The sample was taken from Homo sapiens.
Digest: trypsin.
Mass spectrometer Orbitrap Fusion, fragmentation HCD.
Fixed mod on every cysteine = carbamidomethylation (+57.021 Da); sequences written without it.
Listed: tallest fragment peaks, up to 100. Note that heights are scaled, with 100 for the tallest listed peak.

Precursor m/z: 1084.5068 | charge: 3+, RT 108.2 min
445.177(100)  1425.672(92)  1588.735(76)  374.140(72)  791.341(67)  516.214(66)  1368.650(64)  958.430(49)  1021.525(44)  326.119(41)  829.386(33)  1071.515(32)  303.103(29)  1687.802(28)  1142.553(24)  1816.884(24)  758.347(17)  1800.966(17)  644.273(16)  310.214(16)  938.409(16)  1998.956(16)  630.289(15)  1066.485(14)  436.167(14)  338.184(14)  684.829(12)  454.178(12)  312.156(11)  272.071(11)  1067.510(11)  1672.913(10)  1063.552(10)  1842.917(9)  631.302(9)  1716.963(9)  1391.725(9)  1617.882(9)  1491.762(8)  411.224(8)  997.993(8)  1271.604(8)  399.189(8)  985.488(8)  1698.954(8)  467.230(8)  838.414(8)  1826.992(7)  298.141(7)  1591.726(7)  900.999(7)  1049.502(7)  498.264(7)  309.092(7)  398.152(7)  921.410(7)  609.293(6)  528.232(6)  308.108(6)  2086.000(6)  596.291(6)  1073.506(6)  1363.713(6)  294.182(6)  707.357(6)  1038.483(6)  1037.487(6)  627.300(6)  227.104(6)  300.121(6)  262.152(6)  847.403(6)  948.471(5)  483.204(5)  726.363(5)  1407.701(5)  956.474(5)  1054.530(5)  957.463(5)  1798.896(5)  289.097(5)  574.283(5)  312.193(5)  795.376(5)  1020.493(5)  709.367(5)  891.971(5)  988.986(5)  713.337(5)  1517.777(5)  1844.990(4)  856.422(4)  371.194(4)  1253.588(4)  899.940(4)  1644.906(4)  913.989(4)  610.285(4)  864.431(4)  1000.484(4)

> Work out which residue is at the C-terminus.
It is arginine (R).

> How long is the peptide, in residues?
28 amino acid residues.

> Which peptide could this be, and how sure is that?
[+42.0106]-MEAAAQFFVESPDVVYGPEAIEAQYEYR (99%)

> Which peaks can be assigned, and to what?
* 227.104 = internal PE
* 298.141 = internal PEA
* 300.121 = internal SPD
* 303.103 = b2
* 312.156 = internal PDV
* 338.184 = y2
* 374.140 = b3
* 399.189 = internal SPDV
* 411.224 = internal PDVV
* 445.177 = b4
* 467.230 = y3
* 516.214 = b5
* 627.300 = y10-18^2
* 630.289 = y4
* 644.273 = b6
* 684.829 = y11^2
* 713.337 = y12^2
* 758.347 = y5
* 791.341 = b7
* 829.386 = y6
* 938.409 = b8
* 958.430 = y7
* 1037.487 = b9
* 1038.483 = b9 M+1
* 1071.515 = y8
* 1142.553 = y9
* 1253.588 = y10-18
* 1271.604 = y10
* 1368.650 = y11
* 1425.672 = y12
* 1588.735 = y13
* 1687.802 = y14
* 1998.956 = y17
* 2086.000 = y18

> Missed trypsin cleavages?
None were missed.

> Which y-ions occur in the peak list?
y2, y3, y4, y5, y6, y7, y8, y9, y10, y11, y12, y13, y14, y17 and y18.

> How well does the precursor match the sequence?
Theory gives m/z 1084.5008; the error is then +5.6 ppm.